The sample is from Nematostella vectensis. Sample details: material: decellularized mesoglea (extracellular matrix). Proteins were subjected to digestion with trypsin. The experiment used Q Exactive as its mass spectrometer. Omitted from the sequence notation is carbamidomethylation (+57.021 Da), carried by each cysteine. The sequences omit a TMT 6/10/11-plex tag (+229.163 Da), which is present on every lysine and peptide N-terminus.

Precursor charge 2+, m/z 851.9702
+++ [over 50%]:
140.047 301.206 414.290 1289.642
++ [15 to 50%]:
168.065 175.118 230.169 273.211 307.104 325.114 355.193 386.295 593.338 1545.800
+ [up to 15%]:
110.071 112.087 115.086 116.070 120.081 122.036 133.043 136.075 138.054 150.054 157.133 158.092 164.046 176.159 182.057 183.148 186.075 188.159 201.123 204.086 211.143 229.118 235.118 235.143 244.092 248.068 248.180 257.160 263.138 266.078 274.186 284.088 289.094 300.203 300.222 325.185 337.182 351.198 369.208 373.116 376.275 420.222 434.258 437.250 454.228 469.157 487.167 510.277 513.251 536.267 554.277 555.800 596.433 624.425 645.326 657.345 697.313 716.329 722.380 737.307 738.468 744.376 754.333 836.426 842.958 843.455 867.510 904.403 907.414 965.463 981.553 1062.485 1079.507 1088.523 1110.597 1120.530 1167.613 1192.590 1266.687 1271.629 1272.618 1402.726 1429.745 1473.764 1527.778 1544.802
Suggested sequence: AIPLNENEGVYVR, 0.99
Chemical formula: C73[13C]4H124N19[15N]O23 | Error: +0.3 ppm | Share of listed intensity explained: 59% | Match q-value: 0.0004 | Protein's organism: Nematostella vectensis | Observed mass: 1701.926 Da
Interpreted peaks:
m/z 112.087: R-17 immonium
m/z 136.075: Y immonium
m/z 158.092: y1-17
m/z 175.118: y1
m/z 183.148: internal IP-28
m/z 211.143: internal IP
m/z 230.169: whole tag
m/z 235.143: internal VY-28
m/z 244.092: internal NE
m/z 257.160: y2-17
m/z 263.138: internal VY
m/z 273.211: a1
m/z 274.186: y2
m/z 301.206: b1
m/z 325.185: internal PLN
m/z 386.295: a2
m/z 414.290: b2
m/z 420.222: y3-17
m/z 437.250: y3
m/z 454.228: internal PLNE
m/z 593.338: y5
m/z 596.433: a4
m/z 624.425: b4
m/z 645.326: y11^2
m/z 697.313: internal PLNENE
m/z 722.380: y6
m/z 738.468: b5
m/z 836.426: y7
m/z 842.958: p-18^2
m/z 843.455: p-17^2
m/z 867.510: b6
m/z 965.463: y8
m/z 981.553: b7
m/z 1062.485: y9-17
m/z 1079.507: y9
m/z 1110.597: b8
m/z 1167.613: b9
m/z 1192.590: y10
m/z 1266.687: b10
m/z 1271.629: y11-18
m/z 1272.618: y11-17
m/z 1289.642: y11
m/z 1402.726: y12
m/z 1429.745: b11